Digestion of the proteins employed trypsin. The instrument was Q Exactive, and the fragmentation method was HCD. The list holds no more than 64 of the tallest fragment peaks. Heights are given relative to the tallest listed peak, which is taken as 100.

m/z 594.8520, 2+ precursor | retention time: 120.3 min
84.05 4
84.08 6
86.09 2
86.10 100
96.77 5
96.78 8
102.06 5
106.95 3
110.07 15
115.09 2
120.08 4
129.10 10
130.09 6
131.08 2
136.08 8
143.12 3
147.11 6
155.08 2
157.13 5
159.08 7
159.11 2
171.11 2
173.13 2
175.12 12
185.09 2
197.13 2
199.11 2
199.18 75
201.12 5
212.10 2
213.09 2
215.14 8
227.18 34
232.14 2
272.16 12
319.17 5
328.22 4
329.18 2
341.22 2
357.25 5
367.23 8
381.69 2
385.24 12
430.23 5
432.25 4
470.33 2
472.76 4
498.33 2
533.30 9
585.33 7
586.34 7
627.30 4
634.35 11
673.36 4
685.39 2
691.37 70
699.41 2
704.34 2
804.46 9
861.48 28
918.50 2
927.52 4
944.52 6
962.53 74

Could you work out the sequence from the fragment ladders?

Neutral mass 1187.689 Da (precursor m/z 594.8520, 2+).

y ions, from the C-terminus, starting at water plus a proton (19.018):
y1 175.12: +156.10 = R
y2 232.14: +57.02 = G
y3 319.17: +87.03 = S
y4 432.25: +113.08 = L/I
y5 533.30: +101.05 = T
y6 634.35: +101.05 = T
y7 691.37: +57.02 = G
y8 804.46: +113.09 = L/I
y9 861.48: +57.02 = G
y10 962.53: +101.05 = T
Beyond the last y ion, up to the whole peptide (MH+): 226.17 = a mass that would fit L/I + L/I

b series, N-terminal residue first, counted from a proton (1.007):
b2 227.18: +226.17 = a mass that would fit L/I + L/I
b3 328.22: +101.04 = T
b4 385.24: +57.02 = G
b5 498.33: +113.09 = L/I

From these steps alone: [gap 226.17]TGLGTTLSGR. Each L may be isoleucine.

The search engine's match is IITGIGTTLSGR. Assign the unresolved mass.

The gap of 226.17 is II, calculated 226.168.
Total: 1187.687 Da calculated, 1187.689 Da from the precursor.

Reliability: 0.99
What each peak is: imm(L/I) 86.10, internal-TG-CO 131.08, internal-GI-CO 143.12, internal-TG 159.08, internal-GI 171.11, internal-LS-CO 173.13, y1 175.12, internal-IT-H2O 197.13, a2 199.18, internal-LS 201.12, internal-IT 215.14, b2 227.18, y2 232.14, internal-ITG 272.16, y3 319.17, b3 328.22, internal-TGIG 329.18, a4 357.25, b4-H2O 367.23, b4 385.24, y4 432.25, a5 470.33, y10-H2O^2 472.76, b5 498.33, y5 533.30, y6 634.35, y7-H2O 673.36, y7 691.37, y8 804.46, y9 861.48, y10-H2O 944.52, y10 962.53